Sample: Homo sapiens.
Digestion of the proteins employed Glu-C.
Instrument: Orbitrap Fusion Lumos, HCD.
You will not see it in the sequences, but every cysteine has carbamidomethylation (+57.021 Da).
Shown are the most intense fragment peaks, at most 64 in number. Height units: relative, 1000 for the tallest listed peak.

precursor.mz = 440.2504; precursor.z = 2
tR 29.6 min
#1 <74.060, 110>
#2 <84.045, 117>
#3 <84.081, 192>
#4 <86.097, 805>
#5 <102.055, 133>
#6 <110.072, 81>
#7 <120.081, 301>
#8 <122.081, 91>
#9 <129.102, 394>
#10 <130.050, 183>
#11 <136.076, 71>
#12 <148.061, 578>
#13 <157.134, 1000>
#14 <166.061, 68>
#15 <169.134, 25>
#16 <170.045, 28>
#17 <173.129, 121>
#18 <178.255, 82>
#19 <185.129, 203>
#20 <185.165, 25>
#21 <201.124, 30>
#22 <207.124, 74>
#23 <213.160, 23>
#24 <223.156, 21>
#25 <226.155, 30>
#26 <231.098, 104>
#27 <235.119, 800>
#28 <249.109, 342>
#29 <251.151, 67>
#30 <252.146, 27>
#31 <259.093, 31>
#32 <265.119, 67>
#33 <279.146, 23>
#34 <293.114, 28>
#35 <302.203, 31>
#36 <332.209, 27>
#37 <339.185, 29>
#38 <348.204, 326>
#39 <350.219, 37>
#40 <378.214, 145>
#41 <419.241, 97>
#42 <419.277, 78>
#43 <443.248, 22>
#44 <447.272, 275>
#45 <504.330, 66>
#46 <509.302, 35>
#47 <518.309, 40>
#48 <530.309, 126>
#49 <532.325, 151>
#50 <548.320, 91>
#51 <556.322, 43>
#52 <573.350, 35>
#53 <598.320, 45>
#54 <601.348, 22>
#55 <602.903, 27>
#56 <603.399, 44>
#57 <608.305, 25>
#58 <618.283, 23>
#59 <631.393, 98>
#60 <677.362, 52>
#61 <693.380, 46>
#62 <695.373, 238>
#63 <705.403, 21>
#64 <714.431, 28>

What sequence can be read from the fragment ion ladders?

At charge 2+, a precursor m/z of 440.2504 gives a neutral mass of 878.486 Da.

Take water plus a proton (19.018) as the start and read the y series from the C-terminus:
y1 148.061: +129.043 = E
y2 249.109: +101.048 = T
y 598.320: +349.211 = a gap, not read here
y 695.373: +97.053 = P
Step from the last y ion to MH+: 184.12 = possibly A + L/I (order not shown)

Starting from a proton (1.007), the b series reads from the N-terminus:
b2 185.129: +184.122 = possibly A + L/I (order not shown)
b4 419.241: +234.112 = possibly A + Y, or F + S, or H + P (order not shown)
b5 532.325: +113.084 = L/I
b6 631.393: +99.068 = V
From the end of the b ladder to the whole peptide (MH+, less water): 230.09 = possibly E + T, or M + V (order not shown)

From b 419.241, y 598.320 and the neutral mass: 137.06 = H

What the steps support is <184.122>PHLVTE; they leave the rest open. Mass does not tell L from I, so L stands for either.

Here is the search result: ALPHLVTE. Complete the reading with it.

184.122: AL, 184.121 by calculation
The whole peptide comes to 878.486 Da, against 878.486 measured.

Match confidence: 0.99
Matched peaks: 74.060: imm(T); 84.045: imm(E-H2O); 86.097: imm(L/I); 102.055: imm(E); 110.072: imm(H); 130.050: y1-H2O; 148.061: y1; 157.134: a2; 173.129: internal-VT-CO; 185.129: b2; 185.165: internal-LV-CO; 201.124: internal-VT; 207.124: internal-PH-CO; 213.160: internal-LV; 223.156: internal-HL-CO; 231.098: y2-H2O; 235.119: internal-PH; 249.109: y2; 251.151: internal-HL; 339.185: y6-H2O(2+); 348.204: internal-LPH; 350.219: internal-HLV; 419.241: b4; 443.248: y4-H2O; 447.272: internal-PHLV; 504.330: a5; 532.325: b5; 548.320: internal-PHLVT; 598.320: y5; 603.399: a6; 631.393: b6; 677.362: y6-H2O; 695.373: y6; 714.431: b7-H2O